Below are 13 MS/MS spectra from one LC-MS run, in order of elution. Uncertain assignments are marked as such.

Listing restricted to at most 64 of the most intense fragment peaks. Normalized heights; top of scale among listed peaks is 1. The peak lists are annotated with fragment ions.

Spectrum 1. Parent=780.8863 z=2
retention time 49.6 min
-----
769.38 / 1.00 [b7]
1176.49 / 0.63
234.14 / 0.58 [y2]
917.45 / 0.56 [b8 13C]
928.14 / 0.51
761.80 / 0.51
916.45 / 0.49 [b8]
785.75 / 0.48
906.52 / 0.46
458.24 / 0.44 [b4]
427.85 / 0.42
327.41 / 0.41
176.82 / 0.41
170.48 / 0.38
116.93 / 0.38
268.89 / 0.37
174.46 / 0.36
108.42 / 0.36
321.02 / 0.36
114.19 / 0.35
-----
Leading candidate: SDVRVPDFPANESK
Certainty: probable, 90%
Calculated monoisotopic mass: 1559.7580 Da
Explained intensity: 32%
Observed mass: 1559.758 Da

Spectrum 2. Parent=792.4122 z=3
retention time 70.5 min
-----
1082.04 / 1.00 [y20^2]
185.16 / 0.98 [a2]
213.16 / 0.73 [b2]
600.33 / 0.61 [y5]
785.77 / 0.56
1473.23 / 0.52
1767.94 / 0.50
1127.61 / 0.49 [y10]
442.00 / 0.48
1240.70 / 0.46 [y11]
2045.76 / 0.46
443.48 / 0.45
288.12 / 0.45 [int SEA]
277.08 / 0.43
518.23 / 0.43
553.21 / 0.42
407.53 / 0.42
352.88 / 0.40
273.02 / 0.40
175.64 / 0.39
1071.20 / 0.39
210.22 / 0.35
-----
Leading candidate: LVSEAGSQAEYLGTNRVPDLQK
Certainty: possible, 60%
Competing matches: other [possible, 40%]
Observed mass: 2374.215 Da

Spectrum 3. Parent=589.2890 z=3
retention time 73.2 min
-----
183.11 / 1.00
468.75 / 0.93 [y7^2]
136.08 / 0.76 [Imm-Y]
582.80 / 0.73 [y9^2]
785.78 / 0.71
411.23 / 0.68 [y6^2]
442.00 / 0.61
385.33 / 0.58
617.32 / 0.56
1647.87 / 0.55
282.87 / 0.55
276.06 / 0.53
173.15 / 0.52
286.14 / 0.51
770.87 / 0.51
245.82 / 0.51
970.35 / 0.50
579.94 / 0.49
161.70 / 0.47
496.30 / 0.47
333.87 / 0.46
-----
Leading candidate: QVDC[+57.0215]VLDDYVVRER
Certainty: possible, 60%
Competing matches: other [possible, 40%]
Observed mass: 1764.845 Da

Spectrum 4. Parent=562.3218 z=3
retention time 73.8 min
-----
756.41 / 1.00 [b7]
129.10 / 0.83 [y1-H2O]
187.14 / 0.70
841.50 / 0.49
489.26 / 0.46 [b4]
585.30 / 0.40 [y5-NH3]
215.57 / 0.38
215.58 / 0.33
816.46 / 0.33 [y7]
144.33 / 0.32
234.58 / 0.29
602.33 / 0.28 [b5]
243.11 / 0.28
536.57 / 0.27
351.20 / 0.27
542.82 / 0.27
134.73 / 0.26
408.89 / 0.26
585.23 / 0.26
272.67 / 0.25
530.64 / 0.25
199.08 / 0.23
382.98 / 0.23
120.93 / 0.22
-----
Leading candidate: AFRNIPGITLQNVNK
Certainty: probable, 90%
Calculated monoisotopic mass: 1683.9420 Da
Explained intensity: 37%
Observed mass: 1683.944 Da

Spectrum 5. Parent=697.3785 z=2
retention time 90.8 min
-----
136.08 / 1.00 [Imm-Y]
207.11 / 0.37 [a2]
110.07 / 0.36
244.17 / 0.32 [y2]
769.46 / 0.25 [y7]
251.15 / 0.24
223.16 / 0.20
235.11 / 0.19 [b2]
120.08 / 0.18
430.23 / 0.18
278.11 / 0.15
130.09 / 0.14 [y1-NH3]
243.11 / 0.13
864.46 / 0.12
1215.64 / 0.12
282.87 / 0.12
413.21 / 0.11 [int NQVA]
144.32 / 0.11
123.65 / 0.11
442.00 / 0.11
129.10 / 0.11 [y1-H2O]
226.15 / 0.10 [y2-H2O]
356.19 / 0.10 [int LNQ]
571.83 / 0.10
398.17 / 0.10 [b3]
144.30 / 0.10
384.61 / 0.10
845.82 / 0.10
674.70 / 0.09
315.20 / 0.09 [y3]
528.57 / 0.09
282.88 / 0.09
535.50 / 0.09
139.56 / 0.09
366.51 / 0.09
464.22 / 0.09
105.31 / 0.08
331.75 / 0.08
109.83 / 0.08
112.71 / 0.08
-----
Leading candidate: AYYNLLNQVAPK
Certainty: probable, 90%
Calculated monoisotopic mass: 1392.7402 Da
Explained intensity: 45%
Observed mass: 1392.742 Da

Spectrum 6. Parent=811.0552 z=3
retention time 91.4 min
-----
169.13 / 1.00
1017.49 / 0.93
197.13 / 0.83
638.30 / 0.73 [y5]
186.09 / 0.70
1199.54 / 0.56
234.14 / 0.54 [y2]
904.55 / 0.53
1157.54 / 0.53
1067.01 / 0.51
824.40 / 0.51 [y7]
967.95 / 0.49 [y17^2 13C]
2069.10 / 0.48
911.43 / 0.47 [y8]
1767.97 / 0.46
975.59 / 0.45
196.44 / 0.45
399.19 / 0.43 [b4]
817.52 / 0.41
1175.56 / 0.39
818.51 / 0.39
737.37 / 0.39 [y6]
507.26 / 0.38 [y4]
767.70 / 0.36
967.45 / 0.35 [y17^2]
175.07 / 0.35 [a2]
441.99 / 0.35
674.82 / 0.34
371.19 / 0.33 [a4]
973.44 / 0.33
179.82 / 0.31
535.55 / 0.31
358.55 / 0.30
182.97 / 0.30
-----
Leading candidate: SDPVVSYRETVSAESSVMC[+57.0215]LSK
Certainty: probable, 90%
Calculated monoisotopic mass: 2430.1407 Da
Explained intensity: 31%
Observed mass: 2430.144 Da

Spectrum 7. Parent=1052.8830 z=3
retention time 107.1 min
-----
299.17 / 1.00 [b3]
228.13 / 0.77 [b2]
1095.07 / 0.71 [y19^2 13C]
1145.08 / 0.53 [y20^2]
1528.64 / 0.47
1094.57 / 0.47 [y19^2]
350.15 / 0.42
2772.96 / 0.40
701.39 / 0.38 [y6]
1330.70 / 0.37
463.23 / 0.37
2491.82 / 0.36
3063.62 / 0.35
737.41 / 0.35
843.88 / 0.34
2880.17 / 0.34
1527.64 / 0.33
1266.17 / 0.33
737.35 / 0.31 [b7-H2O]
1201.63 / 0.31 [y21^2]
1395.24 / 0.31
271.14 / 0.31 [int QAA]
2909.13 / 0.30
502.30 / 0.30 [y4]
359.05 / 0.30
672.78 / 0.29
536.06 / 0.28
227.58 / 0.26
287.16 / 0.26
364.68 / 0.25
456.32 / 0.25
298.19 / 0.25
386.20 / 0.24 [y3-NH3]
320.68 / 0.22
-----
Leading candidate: VQAAQEQLTPLQESVRDSFTQVAQVQQK
Certainty: probable, 90%
Calculated monoisotopic mass: 3155.6211 Da
Explained intensity: 42%
Observed mass: 3155.627 Da

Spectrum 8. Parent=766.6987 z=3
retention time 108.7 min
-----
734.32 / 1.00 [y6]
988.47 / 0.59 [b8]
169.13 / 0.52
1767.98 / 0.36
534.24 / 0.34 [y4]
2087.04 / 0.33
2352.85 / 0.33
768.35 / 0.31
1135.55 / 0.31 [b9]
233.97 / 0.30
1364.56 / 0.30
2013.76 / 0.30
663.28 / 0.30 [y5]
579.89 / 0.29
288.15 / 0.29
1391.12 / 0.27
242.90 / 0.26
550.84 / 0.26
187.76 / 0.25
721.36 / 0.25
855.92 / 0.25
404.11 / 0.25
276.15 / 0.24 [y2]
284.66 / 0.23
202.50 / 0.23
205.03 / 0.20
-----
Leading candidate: LMEERISEFTTNLAEEEEK
Certainty: probable, 90%
Calculated monoisotopic mass: 2297.0733 Da
Explained intensity: 32%
Observed mass: 2297.074 Da

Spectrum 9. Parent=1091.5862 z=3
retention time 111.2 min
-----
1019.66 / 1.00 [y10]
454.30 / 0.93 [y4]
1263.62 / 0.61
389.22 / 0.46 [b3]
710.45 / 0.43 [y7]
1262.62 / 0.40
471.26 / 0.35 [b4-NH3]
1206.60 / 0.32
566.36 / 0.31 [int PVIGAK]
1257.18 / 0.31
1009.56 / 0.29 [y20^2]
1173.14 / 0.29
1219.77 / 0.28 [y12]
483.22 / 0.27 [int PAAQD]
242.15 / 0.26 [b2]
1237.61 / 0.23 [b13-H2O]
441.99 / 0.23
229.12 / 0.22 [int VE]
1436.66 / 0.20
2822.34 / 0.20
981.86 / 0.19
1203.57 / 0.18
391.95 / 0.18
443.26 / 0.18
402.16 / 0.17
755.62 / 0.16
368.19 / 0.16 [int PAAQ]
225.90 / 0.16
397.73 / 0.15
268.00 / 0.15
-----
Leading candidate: QLFVEGSPAPSAAPAAQDQGMSIPVIGAKPPIK
Certainty: possible, 60%
Competing matches: other [possible, 40%]
Observed mass: 3271.737 Da

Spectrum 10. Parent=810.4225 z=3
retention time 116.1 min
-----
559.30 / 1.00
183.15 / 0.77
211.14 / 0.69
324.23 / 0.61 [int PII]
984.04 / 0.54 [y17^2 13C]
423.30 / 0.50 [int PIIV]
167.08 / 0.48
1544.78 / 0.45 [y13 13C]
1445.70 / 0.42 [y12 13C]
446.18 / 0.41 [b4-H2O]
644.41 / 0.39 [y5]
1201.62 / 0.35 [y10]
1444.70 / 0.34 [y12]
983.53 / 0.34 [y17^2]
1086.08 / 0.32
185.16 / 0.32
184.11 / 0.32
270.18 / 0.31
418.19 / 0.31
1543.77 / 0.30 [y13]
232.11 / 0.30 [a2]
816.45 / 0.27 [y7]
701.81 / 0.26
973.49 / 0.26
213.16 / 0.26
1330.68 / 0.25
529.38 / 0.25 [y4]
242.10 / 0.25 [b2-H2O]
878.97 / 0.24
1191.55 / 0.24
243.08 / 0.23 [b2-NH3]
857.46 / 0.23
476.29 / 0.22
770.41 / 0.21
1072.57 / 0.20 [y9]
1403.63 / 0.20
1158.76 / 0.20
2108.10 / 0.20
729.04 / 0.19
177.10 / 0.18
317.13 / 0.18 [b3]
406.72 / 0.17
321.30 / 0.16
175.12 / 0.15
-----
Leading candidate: QMGFPIIVVDQEQQGDDRILK
Certainty: probable, 90%
Calculated monoisotopic mass: 2428.2420 Da
Explained intensity: 44%
Observed mass: 2428.246 Da

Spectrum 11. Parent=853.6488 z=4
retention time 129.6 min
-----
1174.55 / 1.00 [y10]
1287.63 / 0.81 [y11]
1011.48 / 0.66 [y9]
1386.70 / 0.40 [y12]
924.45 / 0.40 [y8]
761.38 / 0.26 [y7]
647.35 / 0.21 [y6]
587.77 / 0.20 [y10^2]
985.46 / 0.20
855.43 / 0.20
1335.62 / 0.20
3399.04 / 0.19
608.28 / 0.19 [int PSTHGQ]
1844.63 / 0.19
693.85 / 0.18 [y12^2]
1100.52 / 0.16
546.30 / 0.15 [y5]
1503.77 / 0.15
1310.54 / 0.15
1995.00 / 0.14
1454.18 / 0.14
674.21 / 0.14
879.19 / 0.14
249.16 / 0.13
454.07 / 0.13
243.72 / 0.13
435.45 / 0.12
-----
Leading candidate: VLMDPSTHGQFFGGDC[+57.0215]YLVLYSYNTGGREK
Certainty: probable, 90%
Calculated monoisotopic mass: 3410.5700 Da
Explained intensity: 64%
Observed mass: 3410.566 Da

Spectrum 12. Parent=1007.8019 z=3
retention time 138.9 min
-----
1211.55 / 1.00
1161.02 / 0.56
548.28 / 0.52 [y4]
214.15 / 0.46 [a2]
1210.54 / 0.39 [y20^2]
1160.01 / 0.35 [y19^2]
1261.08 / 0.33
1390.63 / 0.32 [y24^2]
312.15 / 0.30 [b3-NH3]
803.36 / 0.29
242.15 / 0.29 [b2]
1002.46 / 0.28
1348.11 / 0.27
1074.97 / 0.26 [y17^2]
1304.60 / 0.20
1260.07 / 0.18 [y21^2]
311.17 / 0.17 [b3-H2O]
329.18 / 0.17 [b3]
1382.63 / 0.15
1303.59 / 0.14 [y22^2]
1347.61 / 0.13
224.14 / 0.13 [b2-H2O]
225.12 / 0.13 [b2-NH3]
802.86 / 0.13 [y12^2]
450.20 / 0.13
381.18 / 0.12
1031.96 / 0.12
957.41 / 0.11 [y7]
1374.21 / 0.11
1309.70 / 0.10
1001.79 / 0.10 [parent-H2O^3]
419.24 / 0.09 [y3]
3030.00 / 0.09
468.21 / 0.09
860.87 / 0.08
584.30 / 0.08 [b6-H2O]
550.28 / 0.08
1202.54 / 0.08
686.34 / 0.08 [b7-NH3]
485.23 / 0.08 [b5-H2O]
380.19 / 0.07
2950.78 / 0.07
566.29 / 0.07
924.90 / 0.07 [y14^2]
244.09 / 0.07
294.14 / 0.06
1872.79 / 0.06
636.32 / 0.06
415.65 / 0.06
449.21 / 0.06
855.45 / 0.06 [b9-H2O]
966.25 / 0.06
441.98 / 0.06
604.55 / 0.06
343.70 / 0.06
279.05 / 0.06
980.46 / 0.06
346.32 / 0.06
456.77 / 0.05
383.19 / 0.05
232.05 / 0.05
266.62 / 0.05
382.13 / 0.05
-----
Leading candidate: QLSSSVTGLSNVEDEYAQRYMDELMR
Certainty: probable, 90%
Calculated monoisotopic mass: 3020.3856 Da
Explained intensity: 46%
Observed mass: 3020.384 Da

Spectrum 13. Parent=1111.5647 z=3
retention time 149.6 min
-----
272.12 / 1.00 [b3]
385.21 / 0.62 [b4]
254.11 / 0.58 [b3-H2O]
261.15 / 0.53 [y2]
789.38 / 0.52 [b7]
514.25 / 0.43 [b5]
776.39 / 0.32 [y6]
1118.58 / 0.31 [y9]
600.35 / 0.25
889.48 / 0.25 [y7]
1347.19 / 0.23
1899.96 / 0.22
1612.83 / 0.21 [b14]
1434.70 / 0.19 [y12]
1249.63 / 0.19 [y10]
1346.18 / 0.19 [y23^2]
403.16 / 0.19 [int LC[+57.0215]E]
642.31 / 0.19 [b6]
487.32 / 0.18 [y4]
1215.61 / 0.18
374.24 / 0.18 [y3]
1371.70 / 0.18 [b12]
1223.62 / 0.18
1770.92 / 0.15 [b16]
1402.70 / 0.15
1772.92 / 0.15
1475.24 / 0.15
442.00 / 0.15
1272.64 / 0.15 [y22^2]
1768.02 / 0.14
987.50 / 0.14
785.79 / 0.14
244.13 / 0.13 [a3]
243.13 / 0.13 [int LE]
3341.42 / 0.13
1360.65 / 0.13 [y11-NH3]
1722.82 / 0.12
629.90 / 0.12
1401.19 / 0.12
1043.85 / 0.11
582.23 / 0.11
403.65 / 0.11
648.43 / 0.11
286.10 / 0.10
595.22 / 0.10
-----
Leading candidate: [+42.0106]-ASALEQFVNNVRQLSAQGQMTQLC[+57.0215]ELINK
Certainty: confident, 99%
Calculated monoisotopic mass: 3331.6653 Da
Explained intensity: 69%
Observed mass: 3331.672 Da

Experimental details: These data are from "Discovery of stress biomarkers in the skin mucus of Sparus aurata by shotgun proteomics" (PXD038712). The biological material was derived from Sparus aurata. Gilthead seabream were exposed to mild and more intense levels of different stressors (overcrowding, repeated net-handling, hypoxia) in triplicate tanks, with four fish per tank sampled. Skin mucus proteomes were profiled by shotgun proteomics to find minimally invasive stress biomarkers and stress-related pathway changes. Conditions of this sample: material: skin mucus; treatment: hypoxia. Digestion was done with trypsin. Run on Q Exactive.